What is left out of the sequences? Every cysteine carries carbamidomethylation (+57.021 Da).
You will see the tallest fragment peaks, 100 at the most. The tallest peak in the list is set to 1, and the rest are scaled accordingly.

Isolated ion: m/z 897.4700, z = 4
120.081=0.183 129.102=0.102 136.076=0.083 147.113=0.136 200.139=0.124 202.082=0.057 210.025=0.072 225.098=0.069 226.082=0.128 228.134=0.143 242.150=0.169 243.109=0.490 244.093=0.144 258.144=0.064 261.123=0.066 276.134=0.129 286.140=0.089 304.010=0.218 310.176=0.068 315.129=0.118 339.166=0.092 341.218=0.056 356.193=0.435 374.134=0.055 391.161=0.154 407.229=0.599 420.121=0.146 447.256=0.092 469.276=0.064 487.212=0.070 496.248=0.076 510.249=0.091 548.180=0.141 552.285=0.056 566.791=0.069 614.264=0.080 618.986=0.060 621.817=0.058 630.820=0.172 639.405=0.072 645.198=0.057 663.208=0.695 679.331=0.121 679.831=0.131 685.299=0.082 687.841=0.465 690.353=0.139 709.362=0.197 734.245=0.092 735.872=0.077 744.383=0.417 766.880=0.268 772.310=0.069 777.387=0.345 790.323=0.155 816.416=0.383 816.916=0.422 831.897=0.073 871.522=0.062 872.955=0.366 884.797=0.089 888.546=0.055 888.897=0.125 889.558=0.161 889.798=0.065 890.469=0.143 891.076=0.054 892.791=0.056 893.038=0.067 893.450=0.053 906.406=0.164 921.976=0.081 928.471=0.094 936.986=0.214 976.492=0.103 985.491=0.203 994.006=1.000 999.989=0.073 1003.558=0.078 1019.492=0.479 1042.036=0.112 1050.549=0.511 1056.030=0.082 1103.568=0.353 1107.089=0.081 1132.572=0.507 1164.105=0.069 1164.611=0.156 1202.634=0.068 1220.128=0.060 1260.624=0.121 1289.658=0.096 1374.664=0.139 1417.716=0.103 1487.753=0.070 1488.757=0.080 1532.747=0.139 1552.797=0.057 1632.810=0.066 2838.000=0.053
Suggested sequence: DGLNSPNHAIIQNLINQLVDQSVPRPSCVPYK
Assignment confidence: 0.99
PTMs: only the fixed ones
Bond coverage: 20 of 31
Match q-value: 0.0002
Taxon: Homo sapiens
Labelled peaks: y1 at 147.113, y2 at 310.176, y3 at 407.229, y9 at 1103.568, y9^2 at 552.285, y10 at 1202.634, y11 at 1289.658, y12 at 1417.716, y12^2 at 709.362, y13 at 1532.747, y13^2 at 766.880, y14^2 at 816.416, y15^2 at 872.955, y16^2 at 936.986, y17^2 at 994.006, y18^2 at 1050.549, y19^2 at 1107.089, y20^2 at 1164.105, b3 at 286.140, b5 at 487.212, b9 at 906.406, b10 at 1019.492, b10^2 at 510.249, b11 at 1132.572, b11^2 at 566.791, b12 at 1260.624, b12^2 at 630.820, b13 at 1374.664, b13^2 at 687.841, b14 at 1487.753, b14^2 at 744.383, b17^2 at 921.976, y1-H2O at 129.102, y16-NH3^2 at 928.471, y17-NH3^2 at 985.491, y18-NH3^2 at 1042.036, b12-H2O^2 at 621.817, b13-NH3^2 at 679.331, b14-NH3^2 at 735.872, a3 at 258.144, LN-CO internal at 200.139, NS internal at 202.082, LN internal at 228.134, IQ internal at 242.150, QN internal at 243.109, DQ internal at 244.093, PY internal at 261.123, NLI internal at 341.218, IQN internal at 356.193, IIQN internal at 469.276, immonium Y at 136.076, b13-NH3^2+i at 679.831, y14^2+i at 816.916, y20^2+i at 1164.611, b14+i at 1488.757

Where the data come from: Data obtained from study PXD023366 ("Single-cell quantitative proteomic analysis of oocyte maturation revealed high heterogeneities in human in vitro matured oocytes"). The biological material was derived from Homo sapiens. The sample: material: oocyte (single cell); time: metaphase II; treatment: in vitro maturation. Peptides were generated by digestion with trypsin. The mass spectrometer used was Q Exactive HF, with HCD as the fragmentation method.